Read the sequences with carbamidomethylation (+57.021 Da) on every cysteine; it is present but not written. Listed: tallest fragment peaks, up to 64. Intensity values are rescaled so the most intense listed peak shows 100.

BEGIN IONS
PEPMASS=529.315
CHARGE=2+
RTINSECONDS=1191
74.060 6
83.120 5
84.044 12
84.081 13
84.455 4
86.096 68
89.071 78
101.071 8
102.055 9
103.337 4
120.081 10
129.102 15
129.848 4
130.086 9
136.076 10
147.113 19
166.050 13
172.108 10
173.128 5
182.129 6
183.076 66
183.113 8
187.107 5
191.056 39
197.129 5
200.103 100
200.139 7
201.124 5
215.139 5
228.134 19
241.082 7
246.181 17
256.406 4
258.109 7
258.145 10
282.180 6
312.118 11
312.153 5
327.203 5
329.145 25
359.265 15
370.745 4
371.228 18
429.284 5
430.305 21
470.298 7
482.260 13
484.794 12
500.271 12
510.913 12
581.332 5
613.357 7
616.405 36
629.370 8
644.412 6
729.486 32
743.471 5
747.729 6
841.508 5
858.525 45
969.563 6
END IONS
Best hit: AQEISVALVK (70%); alternatively AQELSVALVK (30%)
Leucine and isoleucine cannot be told apart here.
What each peak is for the leading candidate: 84.044 (immonium E-H2O) | 84.081 (immonium K-NH3) | 86.096 (immonium L/I) | 101.071 (immonium Q) | 102.055 (immonium E) | 129.102 (y1-H2O+) | 130.086 (y1-NH3+) | 147.113 (y1+) | 172.108 (a2+) | 173.128 (IS-CO internal) | 183.076 (b2-NH3+) | 183.113 (IS-H2O internal) | 187.107 (SV internal) | 200.103 (b2+) | 201.124 (IS internal) | 246.181 (y2+) | 258.109 (QE internal) | 258.145 (SVA internal) | 312.118 (b3-NH3+) | 329.145 (b3+) | 359.265 (y3+) | 371.228 (ISVA internal) | 430.305 (y4+) | 484.794 (y9-H2O++) | 616.405 (y6+) | 729.486 (y7+) | 841.508 (y8-NH3+) | 858.525 (y8+) | 969.563 (y9-NH3+)

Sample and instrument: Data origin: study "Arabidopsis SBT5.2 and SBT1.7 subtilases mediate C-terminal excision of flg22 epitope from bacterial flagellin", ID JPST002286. Recorded for this sample: organism: Arabidopsis thaliana; strain: Columbia; material: native 2D gel piece of submerged culture medium; genotype: wild type; medium: B5 liquid medium with 1% sucrose; extract: in-gel Lys-C/trypsin digest; in-gel activity: highest active spot. Proteins were proteolysed with trypsin. Recorded with HCD fragmentation (instrument: Q Exactive).